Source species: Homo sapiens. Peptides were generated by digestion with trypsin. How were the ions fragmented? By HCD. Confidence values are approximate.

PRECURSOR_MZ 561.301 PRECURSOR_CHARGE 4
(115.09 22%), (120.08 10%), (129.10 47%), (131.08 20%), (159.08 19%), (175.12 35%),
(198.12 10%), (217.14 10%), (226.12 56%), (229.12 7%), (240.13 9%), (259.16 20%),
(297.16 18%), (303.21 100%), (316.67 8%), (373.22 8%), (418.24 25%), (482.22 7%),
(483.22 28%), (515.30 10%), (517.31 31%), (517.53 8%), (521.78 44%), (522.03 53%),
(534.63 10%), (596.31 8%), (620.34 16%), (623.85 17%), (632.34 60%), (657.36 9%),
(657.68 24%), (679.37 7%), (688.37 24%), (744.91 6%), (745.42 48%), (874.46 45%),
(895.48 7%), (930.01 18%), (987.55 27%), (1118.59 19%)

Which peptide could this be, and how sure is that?
ASPQAADLLEKMLELDVDKR
Reliability: confident

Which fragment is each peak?
175.12 y1
303.21 y2
418.24 y3
517.31 y4
259.16 y4++
632.34 y5
316.67 y5++
745.42 y6
373.22 y6++
874.46 y7
987.55 y8
1118.59 y9
623.85 y10++
688.37 y11++
744.91 y12++
534.63 y13+++
930.01 y16++
620.34 y16+++
521.78 y18++++
159.08 b2
679.37 y11-H2O++
131.08 a2
198.12 int(PQ-CO)
226.12 int(PQ)
229.12 int(DL)
297.16 int(PQA)
483.22 int(PQAAD)
522.03 y18++++ 13C